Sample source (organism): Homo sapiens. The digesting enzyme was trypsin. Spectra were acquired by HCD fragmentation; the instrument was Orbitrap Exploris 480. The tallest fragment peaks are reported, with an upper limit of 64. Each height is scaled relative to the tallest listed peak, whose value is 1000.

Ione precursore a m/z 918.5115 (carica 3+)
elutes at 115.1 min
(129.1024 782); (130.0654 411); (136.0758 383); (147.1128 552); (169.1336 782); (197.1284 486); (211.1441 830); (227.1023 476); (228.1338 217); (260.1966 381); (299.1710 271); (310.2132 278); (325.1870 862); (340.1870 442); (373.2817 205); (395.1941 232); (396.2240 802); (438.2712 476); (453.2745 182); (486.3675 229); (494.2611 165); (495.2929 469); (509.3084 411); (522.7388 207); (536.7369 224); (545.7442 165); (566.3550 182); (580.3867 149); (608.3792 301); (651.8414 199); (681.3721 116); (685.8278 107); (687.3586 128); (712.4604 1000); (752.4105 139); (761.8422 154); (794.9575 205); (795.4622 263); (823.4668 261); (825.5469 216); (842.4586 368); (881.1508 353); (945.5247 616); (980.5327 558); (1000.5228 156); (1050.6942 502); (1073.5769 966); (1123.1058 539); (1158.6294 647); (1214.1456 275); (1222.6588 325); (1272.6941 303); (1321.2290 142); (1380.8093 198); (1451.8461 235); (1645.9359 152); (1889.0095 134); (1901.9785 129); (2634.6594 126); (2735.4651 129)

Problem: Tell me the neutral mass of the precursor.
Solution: Result 2752.513 Da; calc: (m/z − 1.00728) × 3.

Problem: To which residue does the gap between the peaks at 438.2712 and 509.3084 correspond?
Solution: The distance between the peaks is 71.0372, which fits the residue mass of alanine (A), 71.0371.

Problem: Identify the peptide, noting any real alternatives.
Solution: IPVQAVWAGWGHASENPKLPELLLK - high

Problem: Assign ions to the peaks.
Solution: 147.1128 y1; 260.1966 y2; 373.2817 y3; 486.3675 y4; 712.4604 y6; 825.5469 y7; 1050.6942 y9; 1380.8093 y12; 1451.8461 y13; 794.9575 y14 2+; 1645.9359 y15; 823.4668 y15 2+; 980.5327 y18 2+; 1073.5769 y19 2+; 1123.1058 y20 2+; 1158.6294 y21 2+; 1222.6588 y22 2+; 211.1441 b2; 310.2132 b3; 438.2712 b4; 509.3084 b5; 608.3792 b6; 651.8414 b12 2+; 687.3586 b13 2+; 129.1024 y1-H2O; 1214.1456 y22-NH3 2+; 169.1336 int(PV-CO); 197.1284 int(PV); 227.1023 int(PE); 228.1338 int(VQ); 299.1710 int(VQA); 325.1870 int(PVQ); 340.1870 int(LPE); 396.2240 int(PVQA); 453.2745 int(LPEL); 495.2929 int(PVQAV); 566.3550 int(PELLL); 681.3721 int(PVQAVW); 795.4622 y14 2+ isotope